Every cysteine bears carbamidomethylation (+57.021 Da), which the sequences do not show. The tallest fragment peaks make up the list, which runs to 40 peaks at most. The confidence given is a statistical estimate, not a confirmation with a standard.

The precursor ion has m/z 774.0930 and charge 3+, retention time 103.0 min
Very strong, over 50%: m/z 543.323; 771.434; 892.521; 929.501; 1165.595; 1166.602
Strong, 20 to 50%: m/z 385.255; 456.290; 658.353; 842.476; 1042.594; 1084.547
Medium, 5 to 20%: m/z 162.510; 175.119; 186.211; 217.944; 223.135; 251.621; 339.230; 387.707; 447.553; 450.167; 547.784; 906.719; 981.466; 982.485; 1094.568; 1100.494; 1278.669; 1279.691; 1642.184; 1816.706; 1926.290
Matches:
1) KLNNFNSYLAILSALDSAPIR | 0.99
Calculated monoisotopic mass: 2319.2587 Da | Error: -0.7 ppm | Bonds covered: 12 of 20 | Protein: Rap guanine nucleotide exchange factor 1 (RAPGEF1, Q13905) | Position in protein: 922-942 | Species: Homo sapiens
Fragment assignments:
* 175.119 = y1
* 385.255 = y3
* 456.290 = y4
* 543.323 = y5
* 547.784 = b9(2+)
* 658.353 = y6
* 771.434 = y7
* 842.476 = y8
* 929.501 = y9
* 981.466 = b8
* 1042.594 = y10
* 1094.568 = b9
* 1165.595 = b10
* 1166.602 = b10 iso1
* 1278.669 = b11

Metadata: Biological source: Homo sapiens. Conditions of this sample: material: cells; genotype: wild type EGFR; treatment: EGF; extract: EGFR immunoprecipitate; method: AP-MS, Q Exactive. Enzyme used for proteolysis: trypsin. Ions fragmented via HCD.